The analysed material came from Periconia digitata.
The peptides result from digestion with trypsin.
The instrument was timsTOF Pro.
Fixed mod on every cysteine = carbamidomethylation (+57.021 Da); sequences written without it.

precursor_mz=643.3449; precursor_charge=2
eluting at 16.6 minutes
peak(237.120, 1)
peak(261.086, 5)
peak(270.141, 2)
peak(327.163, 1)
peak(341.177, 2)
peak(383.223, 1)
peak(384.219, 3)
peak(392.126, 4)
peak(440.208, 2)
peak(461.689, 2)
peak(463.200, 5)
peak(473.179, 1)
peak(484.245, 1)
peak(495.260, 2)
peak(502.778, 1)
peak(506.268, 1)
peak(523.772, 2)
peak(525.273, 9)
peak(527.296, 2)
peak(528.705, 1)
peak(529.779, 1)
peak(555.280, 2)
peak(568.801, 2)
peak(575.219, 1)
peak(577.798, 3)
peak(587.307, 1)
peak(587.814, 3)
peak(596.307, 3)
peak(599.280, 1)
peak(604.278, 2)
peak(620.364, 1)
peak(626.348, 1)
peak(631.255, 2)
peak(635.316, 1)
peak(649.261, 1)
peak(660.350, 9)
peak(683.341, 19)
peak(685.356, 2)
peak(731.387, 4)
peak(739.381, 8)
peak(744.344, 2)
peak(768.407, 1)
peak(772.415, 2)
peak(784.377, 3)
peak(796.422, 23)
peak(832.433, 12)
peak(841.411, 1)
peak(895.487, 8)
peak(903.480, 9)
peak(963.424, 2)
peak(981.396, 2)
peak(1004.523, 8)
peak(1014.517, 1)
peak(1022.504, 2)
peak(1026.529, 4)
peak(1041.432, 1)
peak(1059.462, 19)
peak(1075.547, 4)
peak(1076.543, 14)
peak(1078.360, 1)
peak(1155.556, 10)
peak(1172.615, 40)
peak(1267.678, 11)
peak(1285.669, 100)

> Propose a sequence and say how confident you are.
1) IPATATAPSSLEK | 0.99

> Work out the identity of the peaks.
{"660.350": "y6", "731.387": "y7 +A", "832.433": "y8 +T", "903.480": "y9 +A", "1004.523": "y10 +T", "1075.547": "y11 +A", "1172.615": "y12 +P", "383.223": "b4", "626.348": "b7 +ATA", "529.779": "y11-NH3(2+)", "1155.556": "y12-NH3", "577.798": "y12-H2O(2+)", "270.141": "int(PAT)", "341.177": "int(PATA)"}

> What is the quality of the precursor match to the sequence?
Taking 643.3535 as the calculated m/z, the error equals -13.4 ppm.

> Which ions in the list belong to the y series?
y6, y7, y8, y9, y10, y11 and y12.

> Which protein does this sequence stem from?
Enoyl reductase (ER) domain-containing protein (PDIGIT_LOCUS12543, A0A9W4UNU6), residues 13 to 25.